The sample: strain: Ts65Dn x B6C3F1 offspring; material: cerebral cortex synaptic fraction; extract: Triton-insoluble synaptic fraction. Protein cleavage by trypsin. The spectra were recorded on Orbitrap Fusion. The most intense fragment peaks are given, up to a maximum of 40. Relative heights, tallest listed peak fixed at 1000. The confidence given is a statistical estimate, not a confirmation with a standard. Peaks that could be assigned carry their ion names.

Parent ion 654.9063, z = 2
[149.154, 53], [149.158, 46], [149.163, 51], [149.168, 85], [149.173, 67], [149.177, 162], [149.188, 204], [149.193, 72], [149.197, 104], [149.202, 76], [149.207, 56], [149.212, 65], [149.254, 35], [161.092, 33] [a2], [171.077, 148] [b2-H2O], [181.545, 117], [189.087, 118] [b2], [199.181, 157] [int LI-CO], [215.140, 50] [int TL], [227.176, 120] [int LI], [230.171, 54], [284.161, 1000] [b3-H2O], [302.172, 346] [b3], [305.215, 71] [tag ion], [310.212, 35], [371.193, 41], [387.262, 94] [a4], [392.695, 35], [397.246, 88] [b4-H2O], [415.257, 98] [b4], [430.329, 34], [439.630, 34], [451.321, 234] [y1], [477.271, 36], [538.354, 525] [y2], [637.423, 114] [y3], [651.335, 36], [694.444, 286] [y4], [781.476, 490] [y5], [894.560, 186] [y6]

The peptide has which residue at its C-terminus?
Lysine, symbol K.

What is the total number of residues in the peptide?
Its length is 10 residues.

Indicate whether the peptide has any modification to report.
Yes. Present: a TMTpro tag on K10.

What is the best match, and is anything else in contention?
* STLIISGVSK(+304.21) (0.99)

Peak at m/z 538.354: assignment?
Ion y2 is the peak at m/z 538.354: the last 2 residues (SK), charge 1+.

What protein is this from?
Phospholipid transfer protein C2CD2L (C2cd2l, Q80X80), residues 532 to 541; it is shared, with other genes numbering 1.